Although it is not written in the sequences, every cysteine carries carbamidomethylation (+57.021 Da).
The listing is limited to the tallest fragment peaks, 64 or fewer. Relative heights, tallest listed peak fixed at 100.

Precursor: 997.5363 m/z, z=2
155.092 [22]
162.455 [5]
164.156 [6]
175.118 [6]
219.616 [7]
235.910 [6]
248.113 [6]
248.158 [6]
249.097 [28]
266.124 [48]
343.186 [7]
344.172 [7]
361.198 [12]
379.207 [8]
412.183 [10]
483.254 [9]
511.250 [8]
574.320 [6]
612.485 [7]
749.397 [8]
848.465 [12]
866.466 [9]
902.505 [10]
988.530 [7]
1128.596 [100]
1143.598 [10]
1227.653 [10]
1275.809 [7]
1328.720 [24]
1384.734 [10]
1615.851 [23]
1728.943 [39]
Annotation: 175.12 [y(1) +R], 902.51 [y(8)], 1128.60 [y(10) +PE], 1227.65 [y(11) +V], 1328.72 [y(12) +T], 1615.85 [y(15) +SSL], 1728.94 [y(16) +L], 266.12 [b(2) +HQ], 379.21 [b(3) +L], 866.47 [b(8)], 248.11 [b(2)-H2O], 249.10 [b(2)-NH3], 361.20 [b(3)-H2O], 749.40 [b(7)-H2O], 848.47 [b(8)-H2O], 988.53 [precursor-H2O++]
Putative IDs:
#1 HQLSSLTVPELNSLNVSR (prob. 0.90)
Modifications: none | Chemical formula: C85H144N26O29 | Precursor mass error: -0.6 ppm | Bond coverage: 7 of 17 | Protein match: Ran-binding protein 9 (Ranbp9, P69566) | Organism: Mus musculus | Order not shown by the fragments: H1-Q2, S4-L6, P9-E10, L11-S17

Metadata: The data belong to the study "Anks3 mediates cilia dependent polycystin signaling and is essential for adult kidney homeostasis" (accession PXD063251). The sample is from Mus musculus. Anti-Anks3 immunoprecipitation with Protein G magnetic beads; SDS-PAGE, 75 kDa band excised, in-gel reduction, alkylation and trypsin digestion; nanoACQUITY C18 nanoLC, Orbitrap HCD MS/MS, label-free quantitation, triplicate injections. Conditions of this sample: strain: Pkd1 flox/flox; Pax8rtTA; TetOCre; material: primary kidney cell culture; extract: anti-Anks3 immunoprecipitate, 75 kDa gel band. The digesting enzyme was trypsin. Mass spectrometer used: Q Exactive Plus.